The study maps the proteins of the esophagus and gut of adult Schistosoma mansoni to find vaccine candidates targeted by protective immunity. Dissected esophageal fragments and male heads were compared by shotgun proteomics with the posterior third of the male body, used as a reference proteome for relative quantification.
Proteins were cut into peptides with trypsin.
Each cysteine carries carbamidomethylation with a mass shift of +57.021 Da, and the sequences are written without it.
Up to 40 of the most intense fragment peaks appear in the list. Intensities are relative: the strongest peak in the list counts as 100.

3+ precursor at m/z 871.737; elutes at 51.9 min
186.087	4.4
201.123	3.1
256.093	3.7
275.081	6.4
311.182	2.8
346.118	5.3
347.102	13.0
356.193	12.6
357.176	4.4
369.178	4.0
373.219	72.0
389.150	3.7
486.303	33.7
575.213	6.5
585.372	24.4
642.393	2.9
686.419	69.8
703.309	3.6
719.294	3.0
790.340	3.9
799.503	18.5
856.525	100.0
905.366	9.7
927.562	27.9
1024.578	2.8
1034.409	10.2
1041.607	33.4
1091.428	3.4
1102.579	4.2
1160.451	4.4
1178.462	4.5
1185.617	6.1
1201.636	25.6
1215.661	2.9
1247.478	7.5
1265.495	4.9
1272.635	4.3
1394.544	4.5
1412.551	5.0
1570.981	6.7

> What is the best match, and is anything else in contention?
ADCLDKSDEGSSFCNAGLTVIPTR
Estimated confidence: almost certain, 99%

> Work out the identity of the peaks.
186.087 -> int(NA) | 201.123 -> int(TV) | 275.081 -> int(CN) | 346.118 -> int(CNA) | 347.102 -> b3+ | 356.193 -> y3-NH3+ | 373.219 -> y3+ | 389.150 -> int(DCL) | 486.303 -> y4+ | 575.213 -> b5+ | 585.372 -> y5+ | 686.419 -> y6+ | 703.309 -> b6+ | 790.340 -> b7+ | 799.503 -> y7+ | 856.525 -> y8+ | 905.366 -> b8+ | 927.562 -> y9+ | 1024.578 -> y10-NH3+ | 1034.409 -> b9+ | 1041.607 -> y10+ | 1091.428 -> b10+ | 1160.451 -> b11-H2O+ | 1178.462 -> b11+ | 1201.636 -> y11+ | 1247.478 -> b12-H2O+ | 1265.495 -> b12+ | 1394.544 -> b13-H2O+ | 1412.551 -> b13+

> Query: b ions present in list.
b3, b5, b6, b7, b8, b9, b10, b11, b12 and b13.

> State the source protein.
Basement membrane-specific heparan sulfate proteoglycan core protein (A0A5K4FGK9), residues 690 to 713 (shared; other genes: 3).

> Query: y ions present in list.
y3, y4, y5, y6, y7, y8, y9, y10 and y11.